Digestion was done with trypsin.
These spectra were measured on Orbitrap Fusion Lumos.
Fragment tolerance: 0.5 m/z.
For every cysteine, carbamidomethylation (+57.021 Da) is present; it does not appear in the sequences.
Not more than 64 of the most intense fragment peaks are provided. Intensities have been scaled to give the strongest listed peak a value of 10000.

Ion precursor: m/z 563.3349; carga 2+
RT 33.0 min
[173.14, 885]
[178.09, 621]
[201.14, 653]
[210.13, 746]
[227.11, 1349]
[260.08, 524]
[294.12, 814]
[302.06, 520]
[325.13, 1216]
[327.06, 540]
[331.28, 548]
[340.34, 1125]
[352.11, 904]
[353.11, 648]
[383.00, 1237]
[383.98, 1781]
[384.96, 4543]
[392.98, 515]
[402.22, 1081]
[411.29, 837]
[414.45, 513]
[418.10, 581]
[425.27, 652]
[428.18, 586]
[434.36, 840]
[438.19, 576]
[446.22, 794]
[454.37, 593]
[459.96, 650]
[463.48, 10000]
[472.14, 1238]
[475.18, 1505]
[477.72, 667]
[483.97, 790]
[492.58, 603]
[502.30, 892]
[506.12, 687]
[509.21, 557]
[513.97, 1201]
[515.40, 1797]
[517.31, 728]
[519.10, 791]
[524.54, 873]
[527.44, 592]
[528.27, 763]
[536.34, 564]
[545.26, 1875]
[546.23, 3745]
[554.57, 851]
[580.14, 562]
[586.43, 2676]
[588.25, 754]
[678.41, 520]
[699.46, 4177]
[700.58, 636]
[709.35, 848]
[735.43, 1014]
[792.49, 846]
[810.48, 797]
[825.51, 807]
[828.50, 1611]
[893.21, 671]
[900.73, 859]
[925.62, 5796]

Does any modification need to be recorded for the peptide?
Negative.

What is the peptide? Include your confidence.
1. VTPELALAVGR (almost certain)

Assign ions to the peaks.
331.28 -> y3 | 402.22 -> y4 | 515.40 -> y5 | 586.43 -> y6 | 699.46 -> y7 | 828.50 -> y8 | 925.62 -> y9 | 463.48 -> y9++ | 513.97 -> y10++ | 201.14 -> b2 | 810.48 -> y8-H2O | 173.14 -> a2 | 554.57 -> p-H2O++ | 700.58 -> y7 iso1

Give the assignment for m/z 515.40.
m/z 515.40: y5, the last 5 residues (LAVGR), charge 1+.